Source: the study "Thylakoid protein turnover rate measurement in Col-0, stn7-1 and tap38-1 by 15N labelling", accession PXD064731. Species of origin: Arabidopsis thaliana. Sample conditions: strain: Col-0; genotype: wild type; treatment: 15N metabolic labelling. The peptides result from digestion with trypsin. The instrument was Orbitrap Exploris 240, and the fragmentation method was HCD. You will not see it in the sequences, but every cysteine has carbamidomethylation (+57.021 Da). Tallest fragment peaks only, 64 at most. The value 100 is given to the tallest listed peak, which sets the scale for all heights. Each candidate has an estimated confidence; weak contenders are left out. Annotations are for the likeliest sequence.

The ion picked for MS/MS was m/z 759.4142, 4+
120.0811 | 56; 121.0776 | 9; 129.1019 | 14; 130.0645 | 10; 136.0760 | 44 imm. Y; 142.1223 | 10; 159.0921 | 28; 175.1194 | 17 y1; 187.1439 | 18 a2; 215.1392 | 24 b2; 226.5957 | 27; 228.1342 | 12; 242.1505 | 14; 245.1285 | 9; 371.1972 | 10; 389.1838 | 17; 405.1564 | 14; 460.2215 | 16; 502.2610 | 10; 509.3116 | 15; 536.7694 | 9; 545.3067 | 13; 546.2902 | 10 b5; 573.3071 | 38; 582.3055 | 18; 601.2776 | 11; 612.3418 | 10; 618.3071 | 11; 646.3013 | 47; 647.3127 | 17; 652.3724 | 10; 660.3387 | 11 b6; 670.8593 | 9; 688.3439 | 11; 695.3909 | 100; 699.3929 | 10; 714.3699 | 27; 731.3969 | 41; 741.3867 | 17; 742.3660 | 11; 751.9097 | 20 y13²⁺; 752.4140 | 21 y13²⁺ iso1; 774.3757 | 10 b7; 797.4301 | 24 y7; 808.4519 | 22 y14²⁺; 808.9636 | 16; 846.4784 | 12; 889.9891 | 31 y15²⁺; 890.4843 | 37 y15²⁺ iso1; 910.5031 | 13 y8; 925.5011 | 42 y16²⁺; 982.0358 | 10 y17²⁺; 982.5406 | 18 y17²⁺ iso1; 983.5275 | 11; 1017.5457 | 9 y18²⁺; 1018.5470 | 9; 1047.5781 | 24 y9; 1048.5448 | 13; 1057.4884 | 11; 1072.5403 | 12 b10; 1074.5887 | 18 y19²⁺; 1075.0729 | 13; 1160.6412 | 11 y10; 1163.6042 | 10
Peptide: ITSMINNLNALAYLDQVLHISTSPLHR [99%]
Mods: none | Chemical formula: C134H220N38O40S | Intensity explained: 36% | Bonds covered: 16 of 26 | Residues whose order the peaks leave open: I1-T2, S3-I5, D15-V17, S21-H26